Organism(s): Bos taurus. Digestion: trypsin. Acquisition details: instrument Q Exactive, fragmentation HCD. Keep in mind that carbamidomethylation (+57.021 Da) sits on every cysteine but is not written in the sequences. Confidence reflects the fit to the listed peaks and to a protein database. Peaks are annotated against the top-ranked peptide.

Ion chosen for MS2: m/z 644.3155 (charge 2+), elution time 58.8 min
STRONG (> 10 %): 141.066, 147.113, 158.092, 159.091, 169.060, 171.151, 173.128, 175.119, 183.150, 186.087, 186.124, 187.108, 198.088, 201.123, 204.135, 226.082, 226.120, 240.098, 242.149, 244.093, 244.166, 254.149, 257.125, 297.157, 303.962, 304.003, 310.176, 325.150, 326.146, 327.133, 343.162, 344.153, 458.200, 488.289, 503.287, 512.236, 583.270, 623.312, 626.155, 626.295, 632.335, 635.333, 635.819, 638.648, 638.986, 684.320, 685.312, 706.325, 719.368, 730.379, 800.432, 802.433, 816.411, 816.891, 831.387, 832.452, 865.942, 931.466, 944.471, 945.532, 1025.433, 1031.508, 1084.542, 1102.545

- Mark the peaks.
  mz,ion
147.11,y1
310.18,y2
512.24,y4
583.27,y5
684.32,y6
831.39,y7
944.47,y8
1031.51,y9
1102.55,y10
186.09,b2
257.13,b3
344.15,b4
1084.54,y10-H2O
169.06,b2-NH3
240.10,b3-NH3
326.15,b4-H2O
327.13,b4-NH3
158.09,a2

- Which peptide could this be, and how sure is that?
  NAASLFTASDYK, confident